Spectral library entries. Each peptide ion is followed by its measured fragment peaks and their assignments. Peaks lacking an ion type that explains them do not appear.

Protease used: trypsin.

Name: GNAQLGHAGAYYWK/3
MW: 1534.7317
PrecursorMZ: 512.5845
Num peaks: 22
101.07 5 imm. Q
110.07 22 imm. H
129.10 35 y_1-H2O
130.09 19 y_1-NH3
136.08 100 imm. Y
147.11 42 y_1
155.04 17 b_2-NH3
159.09 24 imm. W
172.07 28 b_2
200.10 11 int. AGA
226.08 10 b_3-NH3
243.11 19 b_3
308.17 4 int. LGH
333.19 22 y_2
496.25 5 y_3
498.24 18 y_8++
526.75 10 y_9++
638.81 13 y_11-NH3++
659.32 4 y_4
787.37 19 y_6
858.41 16 y_7
1052.50 5 y_9
Certainty: very strong